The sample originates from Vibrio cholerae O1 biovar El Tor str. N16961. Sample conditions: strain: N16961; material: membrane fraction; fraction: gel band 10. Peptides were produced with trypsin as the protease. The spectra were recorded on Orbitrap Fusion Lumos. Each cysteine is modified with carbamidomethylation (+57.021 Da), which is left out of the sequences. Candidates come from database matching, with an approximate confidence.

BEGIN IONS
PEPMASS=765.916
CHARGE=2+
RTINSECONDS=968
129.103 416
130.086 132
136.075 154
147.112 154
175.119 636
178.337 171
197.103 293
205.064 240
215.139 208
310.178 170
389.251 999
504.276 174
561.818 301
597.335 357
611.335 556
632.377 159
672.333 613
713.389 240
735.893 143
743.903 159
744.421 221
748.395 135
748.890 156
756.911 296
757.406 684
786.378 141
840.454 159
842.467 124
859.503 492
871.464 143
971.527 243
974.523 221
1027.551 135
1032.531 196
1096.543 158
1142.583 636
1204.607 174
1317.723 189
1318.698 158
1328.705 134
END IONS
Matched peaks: 175.119 y1; 197.103 b2-NH3; 215.139 int. LT; 389.251 y3; 504.276 y4; 632.377 y5; 672.333 b6; 756.911 p-H2O(2+); 757.406 p-NH3(2+); 786.378 b7; 842.467 y7-NH3; 859.503 y7; 974.523 y8; 1027.551 b9; 1142.583 b10; 1204.607 y10; 1317.723 y11
What it could be:
  GRLTEDNIKDTLR 99%
Modified residues: none
Calculated monoisotopic mass: 1529.8162 Da
Bonds covered: 9 of 12
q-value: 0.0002
Source protein: Signal recognition particle protein (ffh, Q9KUG1)
Protein positions: 20-32
Protein's organism: Vibrio cholerae
Residues the ladder does not order: G1-R2, T4-E5, T11-L12